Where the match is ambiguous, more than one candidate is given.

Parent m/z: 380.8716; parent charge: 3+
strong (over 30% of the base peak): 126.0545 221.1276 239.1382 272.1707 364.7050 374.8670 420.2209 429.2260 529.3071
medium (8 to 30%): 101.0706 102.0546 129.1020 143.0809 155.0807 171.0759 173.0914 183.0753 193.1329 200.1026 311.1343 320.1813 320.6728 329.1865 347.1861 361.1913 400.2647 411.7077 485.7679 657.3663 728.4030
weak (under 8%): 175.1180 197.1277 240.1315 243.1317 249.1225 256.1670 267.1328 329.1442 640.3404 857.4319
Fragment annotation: y1 +R (175.1180), y2 +P (272.1707), y3 +K (400.2647), y4 +E (529.3071), y5 +Q (657.3663), y5 2+ (329.1865), y6 +A (728.4030), y6 2+ (364.7050), y7 2+ +E (429.2260), y8 2+ +I (485.7679), b1 +(+42.01)-Q (171.0759), y5-NH3 (640.3404), y5-H2O 2+ (320.1813), y5-NH3 2+ (320.6728), y7-H2O 2+ (420.2209), b2-NH3 (267.1328), a1 (143.0809), a2 (256.1670), parent-H2O 3+ (374.8670), AQ internal (200.1026), IE internal (243.1317), EAQ-H2O internal (311.1343), EAQ internal (329.1442), imm(Q) (101.0706), imm(E) (102.0546)
Best candidate: (+42.01)-QIEAQEKPR - 0.99
PTMs: acetylation on the N-terminus
Chemical formula: C48H81N15O17
Intensity explained: 66%
Backbone bonds with an ion: 8 of 8
Protein's organism: Homo sapiens
Neutral mass: 1139.593 Da

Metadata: Species of origin: Homo sapiens. Peptides were generated by digestion with trypsin. Fragmentation was carried out by HCD.